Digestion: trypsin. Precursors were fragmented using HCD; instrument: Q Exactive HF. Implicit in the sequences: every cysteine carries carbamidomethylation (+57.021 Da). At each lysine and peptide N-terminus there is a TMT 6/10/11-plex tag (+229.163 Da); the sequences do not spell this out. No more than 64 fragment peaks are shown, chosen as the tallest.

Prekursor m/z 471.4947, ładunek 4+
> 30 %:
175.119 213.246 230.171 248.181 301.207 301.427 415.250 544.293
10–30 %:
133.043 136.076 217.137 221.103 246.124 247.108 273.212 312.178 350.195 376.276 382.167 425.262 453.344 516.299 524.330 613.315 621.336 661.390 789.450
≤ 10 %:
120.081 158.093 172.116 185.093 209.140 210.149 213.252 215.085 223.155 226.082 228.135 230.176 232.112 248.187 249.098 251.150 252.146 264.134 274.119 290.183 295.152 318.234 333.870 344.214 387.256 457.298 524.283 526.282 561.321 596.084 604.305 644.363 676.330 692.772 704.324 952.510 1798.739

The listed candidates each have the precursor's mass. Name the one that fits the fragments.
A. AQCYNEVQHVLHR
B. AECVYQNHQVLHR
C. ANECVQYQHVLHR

C fits best.

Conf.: 99%
Identified fragments:
  133.043 imm. C(cam)
  136.076 imm. Y
  158.093 y_1-NH3
  175.119 y_1
  230.171 intact tag
  273.212 a_1
  295.152 y_2-NH3
  301.207 b_1
  312.178 y_2
  387.256 a_2
  415.250 b_2
  425.262 y_3
  516.299 a_3
  524.330 y_4
  526.282 b_3-H2O
  544.293 b_3
  644.363 y_5-NH3
  661.390 y_5
  676.330 a_4
  704.324 b_4
  789.450 y_6
  952.510 y_7